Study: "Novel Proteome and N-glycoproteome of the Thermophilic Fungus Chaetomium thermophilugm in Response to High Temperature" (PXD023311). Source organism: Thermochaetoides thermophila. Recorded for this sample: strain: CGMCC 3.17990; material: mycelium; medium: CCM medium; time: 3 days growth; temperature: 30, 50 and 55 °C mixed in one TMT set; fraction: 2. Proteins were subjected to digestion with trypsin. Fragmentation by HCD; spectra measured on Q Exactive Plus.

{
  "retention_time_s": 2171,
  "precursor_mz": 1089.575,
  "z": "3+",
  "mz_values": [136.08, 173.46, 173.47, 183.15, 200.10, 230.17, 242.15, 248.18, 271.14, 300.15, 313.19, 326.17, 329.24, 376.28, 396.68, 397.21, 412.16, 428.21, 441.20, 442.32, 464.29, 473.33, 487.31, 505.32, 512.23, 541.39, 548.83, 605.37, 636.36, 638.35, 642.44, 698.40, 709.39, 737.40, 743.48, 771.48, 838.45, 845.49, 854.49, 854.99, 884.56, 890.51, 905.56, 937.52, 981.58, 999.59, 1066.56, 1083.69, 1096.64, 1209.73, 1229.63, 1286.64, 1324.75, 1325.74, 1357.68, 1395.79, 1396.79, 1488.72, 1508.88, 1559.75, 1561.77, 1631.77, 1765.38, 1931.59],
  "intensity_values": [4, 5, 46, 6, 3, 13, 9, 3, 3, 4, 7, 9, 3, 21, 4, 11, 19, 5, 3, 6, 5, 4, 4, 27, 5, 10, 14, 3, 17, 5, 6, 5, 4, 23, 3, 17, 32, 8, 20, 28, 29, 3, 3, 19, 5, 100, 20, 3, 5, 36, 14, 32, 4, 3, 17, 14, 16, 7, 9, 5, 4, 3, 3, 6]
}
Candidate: [+229.1629]-VLVTEIDPIN[+0.9840]ALQAAMAGYEVTTMEK[+229.1629] 99%
Intensity explained: 74%; Cleavages seen: 24 of 25; Taxon: Chaetomium thermophilum; Observed mass: 3265.703 Da; Order taken from the database: Q13-A14
What each peak is: 376.28 = y1, 505.32 = y2, 636.36 = y3, 737.40 = y4, 838.45 = y5, 937.52 = y6, 1066.56 = y7, 1229.63 = y8, 1286.64 = y9, 1357.68 = y10, 1488.72 = y11, 1559.75 = y12, 329.24 = b1, 442.32 = b2, 541.39 = b3, 642.44 = b4, 771.48 = b5, 884.56 = b6, 999.59 = b7, 1096.64 = b8, 1209.73 = b9, 1324.75 = b10, 1395.79 = b11, 1508.88 = b12, 487.31 = y2-H2O, 981.58 = b7-H2O, 743.48 = a5, 200.10 = internal QA, 242.15 = internal LQ, 271.14 = internal QAA, 300.15 = internal IN[+0.9840]A, 313.19 = internal ALQ, 326.17 = internal IDP, 397.21 = internal PIN[+0.9840]A, 428.21 = internal N[+0.9840]ALQ, 441.20 = internal DPIN[+0.9840], 638.35 = internal PIN[+0.9840]ALQ, 136.08 = imm Y, 230.17 = whole tag, 1396.79 = b11 isotope